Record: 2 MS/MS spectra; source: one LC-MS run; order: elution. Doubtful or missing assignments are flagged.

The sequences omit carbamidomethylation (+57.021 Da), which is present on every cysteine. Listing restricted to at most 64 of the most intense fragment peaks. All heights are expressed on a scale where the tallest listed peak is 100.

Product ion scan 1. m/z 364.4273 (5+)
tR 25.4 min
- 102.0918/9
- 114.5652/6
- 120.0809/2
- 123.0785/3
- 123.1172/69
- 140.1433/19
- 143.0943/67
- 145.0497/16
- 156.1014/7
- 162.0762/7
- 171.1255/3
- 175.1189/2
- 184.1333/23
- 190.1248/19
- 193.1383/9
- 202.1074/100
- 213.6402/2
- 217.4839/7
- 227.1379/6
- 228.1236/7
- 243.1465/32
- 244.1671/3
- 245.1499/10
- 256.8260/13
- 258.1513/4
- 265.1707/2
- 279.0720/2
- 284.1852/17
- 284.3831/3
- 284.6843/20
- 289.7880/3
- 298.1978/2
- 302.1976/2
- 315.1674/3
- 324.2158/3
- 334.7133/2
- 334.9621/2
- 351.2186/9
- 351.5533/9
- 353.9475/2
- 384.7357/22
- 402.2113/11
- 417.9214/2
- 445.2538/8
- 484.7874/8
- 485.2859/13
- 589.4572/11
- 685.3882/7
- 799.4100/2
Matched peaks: nothing assigned
Proposed peptide: no reliable match

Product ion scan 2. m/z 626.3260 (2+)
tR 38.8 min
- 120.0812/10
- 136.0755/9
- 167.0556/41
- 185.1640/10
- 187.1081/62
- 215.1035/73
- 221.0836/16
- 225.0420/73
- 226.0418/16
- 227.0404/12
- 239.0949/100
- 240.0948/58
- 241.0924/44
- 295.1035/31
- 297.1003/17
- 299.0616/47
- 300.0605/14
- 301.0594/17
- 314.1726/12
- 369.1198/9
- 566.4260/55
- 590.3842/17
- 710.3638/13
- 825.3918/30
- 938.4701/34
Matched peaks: nothing assigned
Proposed peptide: no reliable match

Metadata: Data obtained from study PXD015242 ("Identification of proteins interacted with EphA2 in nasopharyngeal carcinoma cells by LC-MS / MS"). Derived from Homo sapiens. The study sought proteins that interact with the receptor tyrosine kinase EphA2 in nasopharyngeal carcinoma cells. EphA2 complexes were co-immunoprecipitated from 5-8F cell lysates, resolved by SDS-PAGE, and the whole lane was cut into bands of different molecular weight; each band was analysed by LC-MS/MS in three replicates. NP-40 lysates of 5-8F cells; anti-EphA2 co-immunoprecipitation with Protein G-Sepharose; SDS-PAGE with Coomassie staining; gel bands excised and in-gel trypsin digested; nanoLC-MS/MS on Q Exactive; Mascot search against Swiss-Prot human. Sample conditions: strain: 5-8F nasopharyngeal carcinoma cell line; material: cell lysate; health: nasopharyngeal carcinoma; extract: anti-EphA2 co-immunoprecipitate, SDS-PAGE in-gel tryptic digest. Proteins were subjected to digestion with trypsin. The mass spectrometer used was Q Exactive, with HCD as the fragmentation method.